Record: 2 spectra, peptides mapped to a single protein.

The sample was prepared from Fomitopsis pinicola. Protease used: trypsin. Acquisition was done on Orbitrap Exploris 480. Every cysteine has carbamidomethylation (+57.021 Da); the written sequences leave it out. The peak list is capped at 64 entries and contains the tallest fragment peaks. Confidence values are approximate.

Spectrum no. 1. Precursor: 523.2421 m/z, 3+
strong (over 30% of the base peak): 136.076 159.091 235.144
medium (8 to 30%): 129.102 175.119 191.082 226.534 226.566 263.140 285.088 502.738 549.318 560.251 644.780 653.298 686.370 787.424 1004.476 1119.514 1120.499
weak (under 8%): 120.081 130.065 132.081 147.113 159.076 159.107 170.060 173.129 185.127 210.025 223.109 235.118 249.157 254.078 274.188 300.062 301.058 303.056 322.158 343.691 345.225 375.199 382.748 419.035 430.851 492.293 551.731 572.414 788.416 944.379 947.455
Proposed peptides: {"VYWDGCTHGFAVR": 0.99}
Peak labels: immonium F = 120.081 | immonium Y = 136.076 | immonium W = 159.091 | y1 = 175.119 | a2 = 235.144 | b2 = 263.140 | y2 = 274.188 | y6 2+ = 343.691 | y3 = 345.225 | y4 = 492.293 | y9 2+ = 502.738 | y5 = 549.318 | y10 2+ = 560.251 | y11-NH3 2+ = 644.780 | y11 2+ = 653.298 | y6 = 686.370 | y7 = 787.424 | y8 = 947.455 | y9 = 1004.476 | y10 = 1119.514

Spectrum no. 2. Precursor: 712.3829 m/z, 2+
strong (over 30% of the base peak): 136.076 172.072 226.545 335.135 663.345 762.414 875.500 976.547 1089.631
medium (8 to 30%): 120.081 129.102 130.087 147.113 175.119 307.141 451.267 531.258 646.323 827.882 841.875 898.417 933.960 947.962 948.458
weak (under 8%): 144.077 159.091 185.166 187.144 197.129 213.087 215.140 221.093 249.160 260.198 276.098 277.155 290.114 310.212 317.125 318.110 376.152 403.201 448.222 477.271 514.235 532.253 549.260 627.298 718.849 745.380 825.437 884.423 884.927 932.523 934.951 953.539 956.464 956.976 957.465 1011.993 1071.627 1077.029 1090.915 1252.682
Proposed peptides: {"NGYLTIVPDYLR": 0.99}
Peak labels: immonium Y = 136.076 | a2 = 144.077 | b2 = 172.072 | y1 = 175.119 | int(LT-CO) = 187.144 | int(VP) = 197.129 | int(PD) = 213.087 | int(LT) = 215.140 | int(GY) = 221.093 | int(YL-CO) = 249.160 | int(YL) = 277.155 | a3 = 307.141 | int(IVP) = 310.212 | b3-H2O = 317.125 | b3-NH3 = 318.110 | b3 = 335.135 | int(PDY) = 376.152 | b4 = 448.222 | y3 = 451.267 | b5-H2O = 531.258 | y5-NH3 = 646.323 | y5 = 663.345 | y6 = 762.414 | y7 = 875.500 | b9-NH3 = 956.464 | y8 = 976.547 | y9-H2O = 1071.627 | y9 = 1089.631

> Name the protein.
Dienelactone hydrolase domain-containing protein (FOMPIDRAFT_1023529, S8FHW2, Fomitopsis schrenkii).

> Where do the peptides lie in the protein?
NGYLTIVPDYLR (68-79), VYWDGCTHGFAVR (208-220).

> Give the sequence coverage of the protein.
They cover 10% of the protein, 25 of its 247 residues.